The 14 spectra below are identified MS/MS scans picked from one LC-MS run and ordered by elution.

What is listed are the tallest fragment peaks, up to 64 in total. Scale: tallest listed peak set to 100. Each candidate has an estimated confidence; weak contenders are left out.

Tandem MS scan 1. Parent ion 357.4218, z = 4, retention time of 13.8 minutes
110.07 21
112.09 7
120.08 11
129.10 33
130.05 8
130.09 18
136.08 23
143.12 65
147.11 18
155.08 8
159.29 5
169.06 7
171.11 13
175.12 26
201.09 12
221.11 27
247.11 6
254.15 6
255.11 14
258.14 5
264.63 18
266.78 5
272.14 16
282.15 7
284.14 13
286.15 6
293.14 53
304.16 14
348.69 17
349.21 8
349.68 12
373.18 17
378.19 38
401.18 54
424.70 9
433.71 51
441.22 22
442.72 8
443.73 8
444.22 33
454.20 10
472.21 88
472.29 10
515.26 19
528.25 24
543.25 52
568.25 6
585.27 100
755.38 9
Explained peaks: 585.27 -> y5, 472.21 -> b4, 143.12 -> int(GL-CO), 401.18 -> b3, 293.14 -> y5++, 543.25 -> b5, 433.71 -> y8-H2O++, 378.19 -> y7++, 444.22 -> a4, 221.11 -> y3++, 175.12 -> y1, 528.25 -> y4, 441.22 -> y3, 110.07 -> imm(H), 515.26 -> a5, 264.63 -> y4++, 373.18 -> a3, 272.14 -> b2, 304.16 -> y2, 255.11 -> b2-NH3, 284.14 -> y5-H2O++, 171.11 -> int(GL), 201.09 -> b3++, 349.68 -> y6++, 454.20 -> b4-H2O, 755.38 -> y7, 442.72 -> y8++, 112.09 -> imm(R-NH3), 286.15 -> y2-H2O, 568.25 -> y5-NH3
Possible sequences:
* DREAAEGLGSHER, firm
Error: -1.1 ppm
Intensity explained: 80%
Source protein: Calpain-2 catalytic subunit (Capn2, O08529)
Location: 11-23
Species: Mus musculus
Observed mass: 1425.658 Da

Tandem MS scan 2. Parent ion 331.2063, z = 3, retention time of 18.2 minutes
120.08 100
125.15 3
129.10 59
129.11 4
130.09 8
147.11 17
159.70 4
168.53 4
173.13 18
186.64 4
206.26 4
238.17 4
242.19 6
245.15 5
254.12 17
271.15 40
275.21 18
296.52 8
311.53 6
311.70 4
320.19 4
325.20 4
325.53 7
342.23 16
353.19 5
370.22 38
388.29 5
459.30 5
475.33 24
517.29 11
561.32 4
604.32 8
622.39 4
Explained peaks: 120.08 -> imm(F), 129.10 -> y1-H2O, 271.15 -> b2, 370.22 -> b3, 475.33 -> y4, 275.21 -> y2, 254.12 -> b2-NH3, 147.11 -> y1, 342.23 -> a3, 517.29 -> b4, 130.09 -> y1-NH3, 604.32 -> b5, 325.53 -> precursor-NH3+++, 242.19 -> int(LK), 388.29 -> y3, 353.19 -> b3-NH3, 325.20 -> precursor-H2O+++, 238.17 -> y4++, 622.39 -> y5, 129.11 -> imm(R), 311.70 -> y5++
Possible sequences:
* NRVFSLKK, firm
Error: -0.4 ppm
Intensity explained: 85%
Observed mass: 990.597 Da

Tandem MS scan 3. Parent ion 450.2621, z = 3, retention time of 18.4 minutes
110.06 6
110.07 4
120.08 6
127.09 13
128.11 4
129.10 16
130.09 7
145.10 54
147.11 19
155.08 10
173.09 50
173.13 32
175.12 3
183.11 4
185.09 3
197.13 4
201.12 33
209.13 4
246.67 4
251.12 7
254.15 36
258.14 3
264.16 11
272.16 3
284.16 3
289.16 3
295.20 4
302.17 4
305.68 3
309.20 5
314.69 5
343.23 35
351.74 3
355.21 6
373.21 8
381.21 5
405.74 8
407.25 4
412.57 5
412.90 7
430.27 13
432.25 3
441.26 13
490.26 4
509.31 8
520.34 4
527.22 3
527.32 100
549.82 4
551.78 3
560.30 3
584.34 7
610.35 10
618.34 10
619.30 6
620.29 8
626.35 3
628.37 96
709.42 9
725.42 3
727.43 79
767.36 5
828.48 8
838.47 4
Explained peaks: 147.11 -> y1, 129.10 -> y1-H2O, 430.27 -> b7++, 618.34 -> y10++, 412.90 -> y10+++ 13C, 130.09 -> y1-NH3, 619.30 -> y5, 309.20 -> b5++, 412.57 -> y10+++, 549.82 -> y9++, 520.34 -> b4, 110.07 -> imm(H), 407.25 -> b3, 490.26 -> y4, 258.14 -> y2-NH3
Possible sequences:
* LHRIPIESQQK, good
Error: +1.6 ppm
Intensity explained: 13%
Source protein: APC membrane recruitment protein 2 (Amer2, Q8CCJ4)
Location: 494-504
Species: Mus musculus
Observed mass: 1347.764 Da

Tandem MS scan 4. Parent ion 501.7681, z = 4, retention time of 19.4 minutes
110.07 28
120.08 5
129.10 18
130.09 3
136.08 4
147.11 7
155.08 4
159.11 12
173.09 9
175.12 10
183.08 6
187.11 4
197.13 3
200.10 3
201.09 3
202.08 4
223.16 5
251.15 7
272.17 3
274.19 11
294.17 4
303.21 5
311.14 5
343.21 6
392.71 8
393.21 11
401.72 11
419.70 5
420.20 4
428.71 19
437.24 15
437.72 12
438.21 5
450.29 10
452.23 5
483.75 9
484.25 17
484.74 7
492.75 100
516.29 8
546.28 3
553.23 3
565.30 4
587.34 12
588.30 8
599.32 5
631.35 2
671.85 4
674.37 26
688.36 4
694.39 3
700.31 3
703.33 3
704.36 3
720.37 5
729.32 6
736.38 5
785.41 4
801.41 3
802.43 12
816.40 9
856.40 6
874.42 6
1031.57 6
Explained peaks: 110.07 -> imm(H), 175.12 -> y1, 516.29 -> y9++, 251.15 -> b2, 1031.57 -> y9, 343.21 -> y3, 452.23 -> b4, 223.16 -> a2, 720.37 -> y13++, 736.38 -> y6, 599.32 -> y5, 565.30 -> b5, 671.85 -> y12++
Possible sequences:
* HLSNLPSSHPVVHQQPAR, firm
Error: -0.8 ppm
Intensity explained: 18%
Source protein: APC membrane recruitment protein 2 (Amer2, Q8CCJ4)
Location: 615-632
Species: Mus musculus
Observed mass: 2003.043 Da

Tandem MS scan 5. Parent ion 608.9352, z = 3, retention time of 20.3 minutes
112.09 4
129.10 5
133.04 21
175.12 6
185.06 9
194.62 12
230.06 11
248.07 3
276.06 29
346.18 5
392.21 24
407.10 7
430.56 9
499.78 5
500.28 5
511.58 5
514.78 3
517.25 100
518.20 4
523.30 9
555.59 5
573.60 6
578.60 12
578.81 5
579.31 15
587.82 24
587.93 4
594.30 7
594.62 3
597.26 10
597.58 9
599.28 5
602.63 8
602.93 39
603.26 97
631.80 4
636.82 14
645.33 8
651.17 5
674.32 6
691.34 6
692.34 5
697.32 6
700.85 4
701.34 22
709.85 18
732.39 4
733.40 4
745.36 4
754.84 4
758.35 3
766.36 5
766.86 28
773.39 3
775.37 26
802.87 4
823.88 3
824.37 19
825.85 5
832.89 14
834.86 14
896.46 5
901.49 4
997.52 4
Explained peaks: 517.25 -> y13+++, 603.26 -> precursor-NH3+++, 602.93 -> precursor-H2O+++, 276.06 -> b2, 766.86 -> y13-NH3++, 775.37 -> y13++, 587.82 -> y10++, 701.34 -> y12-NH3++, 133.04 -> a1, 824.37 -> y14-NH3++, 709.85 -> y12++, 579.31 -> y10-NH3++, 636.82 -> y11-NH3++, 832.89 -> y14++, 194.62 -> y3++, 523.30 -> y9++, 645.33 -> y11++, 407.10 -> b3, 691.34 -> y6, 175.12 -> y1, 674.32 -> y6-NH3, 651.17 -> b5, 825.85 -> b14++, 555.59 -> y14+++, 346.18 -> y6++, 578.81 -> y10-H2O++, 766.36 -> y13-H2O++, 518.20 -> b8++, 112.09 -> imm(R-NH3), 700.85 -> y12-H2O++, 248.07 -> a2, 514.78 -> y9-NH3++, 823.88 -> y14-H2O++, 773.39 -> y7-NH3
Possible sequences:
* C[+57.0215]DMEDERVVSSERGR, firm
Error: -2.9 ppm
Intensity explained: 74%
Observed mass: 1823.784 Da

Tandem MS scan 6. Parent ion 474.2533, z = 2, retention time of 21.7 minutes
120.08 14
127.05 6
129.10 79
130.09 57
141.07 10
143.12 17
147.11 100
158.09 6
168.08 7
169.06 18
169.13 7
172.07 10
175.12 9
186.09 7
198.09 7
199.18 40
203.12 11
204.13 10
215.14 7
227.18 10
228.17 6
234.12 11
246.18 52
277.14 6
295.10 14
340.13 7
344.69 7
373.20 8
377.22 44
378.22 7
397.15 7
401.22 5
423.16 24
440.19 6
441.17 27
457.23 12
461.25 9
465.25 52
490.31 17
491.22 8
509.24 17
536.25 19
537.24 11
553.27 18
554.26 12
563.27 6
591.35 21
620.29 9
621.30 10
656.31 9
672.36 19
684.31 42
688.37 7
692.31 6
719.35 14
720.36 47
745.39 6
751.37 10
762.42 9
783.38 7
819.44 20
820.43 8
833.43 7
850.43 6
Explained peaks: 147.11 -> y1, 129.10 -> y1-H2O, 130.09 -> y1-NH3, 246.18 -> y2, 465.25 -> precursor-H2O++, 377.22 -> y3, 684.31 -> b7-H2O, 441.17 -> b5-NH3, 591.35 -> y5, 819.44 -> y8, 553.27 -> b6-H2O, 169.06 -> b2-NH3, 490.31 -> y4, 172.07 -> int(GN), 762.42 -> y7, 373.20 -> y7-NH3++, 688.37 -> y6-NH3, 344.69 -> y6-NH3++, 783.38 -> b8-H2O, 215.14 -> int(TL), 340.13 -> b4-NH3, 168.08 -> b2-H2O, 186.09 -> b2, 440.19 -> b5-H2O, 745.39 -> y7-NH3, 158.09 -> a2, 228.17 -> y2-H2O, 401.22 -> y8-H2O++
Possible sequences:
* QGGNTLMVK, firm
Error: +1.5 ppm
Intensity explained: 59%
Observed mass: 946.492 Da

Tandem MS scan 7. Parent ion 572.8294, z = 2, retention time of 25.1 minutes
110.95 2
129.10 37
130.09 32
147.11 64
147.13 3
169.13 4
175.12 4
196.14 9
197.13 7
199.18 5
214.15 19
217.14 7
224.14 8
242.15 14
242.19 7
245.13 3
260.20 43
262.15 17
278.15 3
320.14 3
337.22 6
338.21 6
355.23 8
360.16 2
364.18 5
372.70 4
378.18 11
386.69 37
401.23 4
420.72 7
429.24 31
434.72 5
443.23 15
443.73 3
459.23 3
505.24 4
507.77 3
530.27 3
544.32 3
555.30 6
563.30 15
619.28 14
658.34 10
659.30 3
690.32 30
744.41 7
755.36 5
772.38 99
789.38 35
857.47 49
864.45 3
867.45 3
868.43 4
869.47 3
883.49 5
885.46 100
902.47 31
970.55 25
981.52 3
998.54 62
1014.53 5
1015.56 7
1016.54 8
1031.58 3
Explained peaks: 885.46 -> b7, 772.38 -> b6, 147.11 -> y1, 998.54 -> b8, 857.47 -> a7, 260.20 -> y2, 129.10 -> y1-H2O, 386.69 -> b6++, 130.09 -> y1-NH3, 970.55 -> a8, 443.23 -> b7++, 378.18 -> b6-NH3++, 658.34 -> b5, 217.14 -> a2, 242.19 -> y2-H2O, 434.72 -> b7-NH3++, 1014.53 -> y8-NH3, 868.43 -> b7-NH3, 401.23 -> b3, 867.45 -> b7-H2O, 981.52 -> b8-NH3, 507.77 -> y8-NH3++, 245.13 -> b2
Possible sequences:
* LMREQNILK, firm
Error: +0.7 ppm
Intensity explained: 64%
Observed mass: 1143.644 Da

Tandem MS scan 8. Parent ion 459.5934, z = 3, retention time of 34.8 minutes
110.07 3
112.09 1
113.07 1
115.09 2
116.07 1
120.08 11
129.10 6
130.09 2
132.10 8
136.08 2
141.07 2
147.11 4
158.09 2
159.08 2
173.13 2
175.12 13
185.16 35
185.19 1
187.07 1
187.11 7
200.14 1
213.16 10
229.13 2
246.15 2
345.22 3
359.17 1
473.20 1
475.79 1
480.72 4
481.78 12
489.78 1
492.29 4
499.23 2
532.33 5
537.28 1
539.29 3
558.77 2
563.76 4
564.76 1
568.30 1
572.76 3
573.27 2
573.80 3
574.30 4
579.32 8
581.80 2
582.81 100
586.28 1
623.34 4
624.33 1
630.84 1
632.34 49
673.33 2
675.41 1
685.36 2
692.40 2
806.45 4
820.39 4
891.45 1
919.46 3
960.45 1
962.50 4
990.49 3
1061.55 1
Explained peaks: 582.81 -> y10++, 632.34 -> y11++, 185.16 -> a2, 175.12 -> y1, 481.78 -> y8++, 120.08 -> imm(F), 213.16 -> b2, 579.32 -> y5, 187.11 -> int(VS), 623.34 -> y11-H2O++, 806.45 -> y7, 492.29 -> y4, 574.30 -> y10-NH3++, 539.29 -> y9++, 345.22 -> y3, 573.80 -> y10-H2O++, 692.40 -> y6, 229.13 -> y2-NH3, 685.36 -> b6, 158.09 -> y1-NH3, 246.15 -> y2, 359.17 -> int(SDR), 112.09 -> imm(R-NH3)
Possible sequences:
* IVSDRNLSFVAR, firm
Error: +0.9 ppm
Intensity explained: 74%
Observed mass: 1375.758 Da

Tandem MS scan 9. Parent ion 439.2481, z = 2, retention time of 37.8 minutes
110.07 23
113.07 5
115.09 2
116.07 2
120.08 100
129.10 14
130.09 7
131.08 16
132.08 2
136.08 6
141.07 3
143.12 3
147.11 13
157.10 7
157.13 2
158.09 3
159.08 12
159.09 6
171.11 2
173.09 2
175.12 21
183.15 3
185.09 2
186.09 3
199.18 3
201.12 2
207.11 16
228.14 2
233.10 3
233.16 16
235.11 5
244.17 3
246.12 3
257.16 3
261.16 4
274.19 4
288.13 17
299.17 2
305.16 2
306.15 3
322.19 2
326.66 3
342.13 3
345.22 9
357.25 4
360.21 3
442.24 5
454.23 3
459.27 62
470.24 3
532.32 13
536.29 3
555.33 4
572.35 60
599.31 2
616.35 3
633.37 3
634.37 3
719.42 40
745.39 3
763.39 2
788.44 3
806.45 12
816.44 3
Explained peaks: 120.08 -> imm(F), 459.27 -> y4, 572.35 -> y5, 719.42 -> y6, 175.12 -> y1, 288.13 -> b3-H2O, 207.11 -> int(SF-CO), 233.16 -> int(FL-CO), 131.08 -> a2, 806.45 -> y7, 159.08 -> b2, 345.22 -> y3, 235.11 -> int(SF), 442.24 -> y4-NH3, 274.19 -> y2, 261.16 -> int(FL), 788.44 -> y7-H2O, 257.16 -> y2-NH3, 306.15 -> b3, 360.21 -> y6++, 141.07 -> b2-H2O, 186.09 -> int(NA), 143.12 -> int(AV-CO), 158.09 -> y1-NH3, 299.17 -> int(LNA), 228.14 -> int(LN), 171.11 -> int(AV)
Possible sequences:
* ASFLNAVR, firm
Error: -0.1 ppm
Intensity explained: 72%
Source protein: Evolutionarily conserved signaling intermediate in Toll pathway, mitochondrial (Ecsit, Q9QZH6)
Location: 87-94
Species: Mus musculus
Observed mass: 876.482 Da

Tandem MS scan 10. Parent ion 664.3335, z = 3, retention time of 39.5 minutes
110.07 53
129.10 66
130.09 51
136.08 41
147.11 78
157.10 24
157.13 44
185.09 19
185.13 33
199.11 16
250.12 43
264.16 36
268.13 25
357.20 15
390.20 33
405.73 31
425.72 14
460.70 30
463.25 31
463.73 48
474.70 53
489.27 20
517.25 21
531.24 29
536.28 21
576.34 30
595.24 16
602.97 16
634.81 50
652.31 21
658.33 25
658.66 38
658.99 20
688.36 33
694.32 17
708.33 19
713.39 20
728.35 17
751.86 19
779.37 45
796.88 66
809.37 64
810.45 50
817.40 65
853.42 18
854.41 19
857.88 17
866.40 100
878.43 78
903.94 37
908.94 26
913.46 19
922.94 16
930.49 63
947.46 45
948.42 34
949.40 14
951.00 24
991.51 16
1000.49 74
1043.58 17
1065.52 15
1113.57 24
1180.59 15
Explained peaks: 866.40 -> b14++, 147.11 -> y1, 129.10 -> y1-H2O, 809.37 -> b13++, 110.07 -> imm(H), 130.09 -> y1-NH3, 634.81 -> b10++, 463.73 -> b7++, 136.08 -> imm(Y), 658.66 -> precursor-H2O+++ 13C, 264.16 -> b4++, 908.94 -> y15-H2O++, 658.33 -> precursor-H2O+++, 489.27 -> y4, 751.86 -> b12++, 857.88 -> b14-NH3++, 922.94 -> b15++, 1065.52 -> y9
Possible sequences:
* RRVDFHDVQDYADNIK, good
Error: +6.5 ppm
Intensity explained: 35%
Observed mass: 1989.979 Da

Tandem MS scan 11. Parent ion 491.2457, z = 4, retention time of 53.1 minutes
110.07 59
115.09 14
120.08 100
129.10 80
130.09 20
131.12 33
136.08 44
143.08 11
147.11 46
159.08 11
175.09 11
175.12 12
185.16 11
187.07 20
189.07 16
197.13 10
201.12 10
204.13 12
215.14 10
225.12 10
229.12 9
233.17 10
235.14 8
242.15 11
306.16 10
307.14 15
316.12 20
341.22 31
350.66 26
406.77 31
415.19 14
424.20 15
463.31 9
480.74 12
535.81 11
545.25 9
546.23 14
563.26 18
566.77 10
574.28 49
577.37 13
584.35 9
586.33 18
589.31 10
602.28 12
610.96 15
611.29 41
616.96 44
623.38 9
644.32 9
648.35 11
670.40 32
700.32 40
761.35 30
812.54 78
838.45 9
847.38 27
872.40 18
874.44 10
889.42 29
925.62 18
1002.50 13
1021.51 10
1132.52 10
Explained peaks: 120.08 -> imm(F), 129.10 -> y1-H2O, 110.07 -> imm(H), 574.28 -> y14+++, 147.11 -> y1, 616.96 -> y15+++, 700.32 -> y5, 847.38 -> y6, 350.66 -> y5++, 130.09 -> y1-NH3, 563.26 -> y4, 424.20 -> y6++, 307.14 -> y2, 546.23 -> y4-NH3, 1002.50 -> b9, 602.28 -> y10++, 480.74 -> y7++, 242.15 -> b2, 566.77 -> y9++, 225.12 -> b2-NH3, 1132.52 -> y9, 545.25 -> y4-H2O
Possible sequences:
* LQFRDVAGDIFHQQC[+57.0215]K, firm
Error: -2.1 ppm
Intensity explained: 46%
Source protein: Glucose-6-phosphate 1-dehydrogenase X (G6pdx, Q00612)
Location: 371-386
Species: Mus musculus
Observed mass: 1960.954 Da

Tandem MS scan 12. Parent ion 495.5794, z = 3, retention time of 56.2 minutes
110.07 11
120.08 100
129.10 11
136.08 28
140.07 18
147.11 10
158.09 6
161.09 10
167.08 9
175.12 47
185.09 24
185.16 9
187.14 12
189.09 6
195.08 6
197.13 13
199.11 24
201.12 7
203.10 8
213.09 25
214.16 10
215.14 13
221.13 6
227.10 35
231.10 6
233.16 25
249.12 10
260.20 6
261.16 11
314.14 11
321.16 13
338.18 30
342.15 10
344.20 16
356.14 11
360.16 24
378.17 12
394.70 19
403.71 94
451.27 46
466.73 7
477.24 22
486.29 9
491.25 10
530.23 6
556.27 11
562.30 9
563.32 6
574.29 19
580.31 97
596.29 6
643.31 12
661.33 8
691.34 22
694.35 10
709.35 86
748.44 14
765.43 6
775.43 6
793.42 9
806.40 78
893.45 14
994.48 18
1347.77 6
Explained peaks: 120.08 -> imm(F), 580.31 -> y4, 403.71 -> y6++, 709.35 -> y5, 806.40 -> y6, 175.12 -> y1, 451.27 -> y3, 227.10 -> int(PE), 338.18 -> y2, 136.08 -> imm(Y), 213.09 -> b2-H2O, 233.16 -> int(FL-CO), 360.16 -> b3-H2O, 185.09 -> int(SP), 199.11 -> int(PE-CO), 691.34 -> y5-H2O, 394.70 -> y6-H2O++, 574.29 -> b5-H2O, 994.48 -> y8, 893.45 -> y7, 321.16 -> y2-NH3, 197.13 -> int(LT-H2O), 215.14 -> int(LT), 378.17 -> b3, 187.14 -> int(LT-CO), 261.16 -> int(FL), 356.14 -> int(PEE), 249.12 -> int(TF), 491.25 -> b4, 161.09 -> int(TS-CO), 167.08 -> int(SP-H2O), 562.30 -> y4-H2O, 661.33 -> b6-H2O, 203.10 -> a2, 158.09 -> y1-NH3, 231.10 -> b2, 189.09 -> int(TS), 221.13 -> int(TF-CO)
Possible sequences:
* ETFLTSPEELYR, firm
Error: -2.1 ppm
Intensity explained: 80%
Observed mass: 1483.716 Da

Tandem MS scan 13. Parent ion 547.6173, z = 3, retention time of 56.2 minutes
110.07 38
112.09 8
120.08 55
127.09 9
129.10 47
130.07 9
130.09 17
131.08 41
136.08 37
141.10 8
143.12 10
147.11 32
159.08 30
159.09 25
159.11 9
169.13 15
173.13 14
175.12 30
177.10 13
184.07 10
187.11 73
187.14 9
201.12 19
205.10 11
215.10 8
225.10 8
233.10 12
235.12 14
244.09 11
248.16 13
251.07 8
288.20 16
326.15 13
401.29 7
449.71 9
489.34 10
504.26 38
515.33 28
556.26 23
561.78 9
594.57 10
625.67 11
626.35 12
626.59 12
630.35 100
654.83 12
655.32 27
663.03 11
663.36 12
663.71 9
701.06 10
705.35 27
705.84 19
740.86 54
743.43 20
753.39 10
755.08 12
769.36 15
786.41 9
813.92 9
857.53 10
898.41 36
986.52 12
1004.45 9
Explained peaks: 630.35 -> y5, 110.07 -> imm(H), 898.41 -> b8, 175.12 -> y1, 515.33 -> y4, 655.32 -> b6, 556.26 -> b5, 743.43 -> y6, 288.20 -> y2, 769.36 -> b7, 326.15 -> int(TSH), 986.52 -> y8, 233.10 -> b2, 205.10 -> a2, 449.71 -> b8++, 112.09 -> imm(R-NH3), 401.29 -> y3
Possible sequences:
* MTSHVVNEIDNILR, firm
Error: -3.1 ppm
Intensity explained: 32%
Observed mass: 1639.830 Da

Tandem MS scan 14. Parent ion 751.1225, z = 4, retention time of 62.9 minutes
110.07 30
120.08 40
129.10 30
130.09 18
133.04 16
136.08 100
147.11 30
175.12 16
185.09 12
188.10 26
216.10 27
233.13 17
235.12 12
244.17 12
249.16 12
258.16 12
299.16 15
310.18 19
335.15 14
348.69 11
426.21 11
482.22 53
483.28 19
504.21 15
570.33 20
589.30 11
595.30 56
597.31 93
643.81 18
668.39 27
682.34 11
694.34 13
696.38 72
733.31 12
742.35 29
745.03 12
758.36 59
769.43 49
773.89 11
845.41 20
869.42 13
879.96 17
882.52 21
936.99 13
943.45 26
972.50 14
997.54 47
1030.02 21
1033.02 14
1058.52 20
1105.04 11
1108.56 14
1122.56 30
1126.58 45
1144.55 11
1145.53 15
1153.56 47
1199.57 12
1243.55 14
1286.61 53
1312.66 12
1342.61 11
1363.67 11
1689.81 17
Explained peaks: 136.08 -> imm(Y), 597.31 -> b5, 696.38 -> b6, 758.36 -> y5, 595.30 -> y4, 482.22 -> y3, 1153.56 -> y19++, 120.08 -> imm(F), 1122.56 -> b20++, 110.07 -> imm(H), 943.45 -> y7, 1030.02 -> b18++, 845.41 -> y14++, 1058.52 -> b19++, 1689.81 -> y14, 233.13 -> b4-H2O++, 879.96 -> b15++, 175.12 -> y1, 133.04 -> imm(C(cam)), 504.21 -> int(PYQD), 299.16 -> b5++, 1243.55 -> y10, 335.15 -> y2, 972.50 -> b17++, 936.99 -> b16++, 1199.57 -> b10, 1312.66 -> b11, 258.16 -> b2, 235.12 -> int(PH), 1144.55 -> y19-H2O++, 348.69 -> b6++, 773.89 -> b13++, 1342.61 -> y11, 1105.04 -> y18++, 1363.67 -> y23-H2O++
Possible sequences:
* RTPQNVPYQDLPHLVNADGQYLFC[+57.0215]R, firm
Error: -1.9 ppm
Intensity explained: 60%
Source protein: Monoglyceride lipase (Mgll, O35678)
Location: 9-33
Species: Mus musculus
Observed mass: 3000.461 Da

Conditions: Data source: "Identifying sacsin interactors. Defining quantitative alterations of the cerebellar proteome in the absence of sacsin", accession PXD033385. The study covers Homo sapiens and Mus musculus. Sample details: strain: C57BL/6; material: cerebellum; genotype: wild type; extract: whole tissue lysate (8 M urea); method: Orbitrap Exploris 480. The protease used was trypsin. Dissociation method: HCD.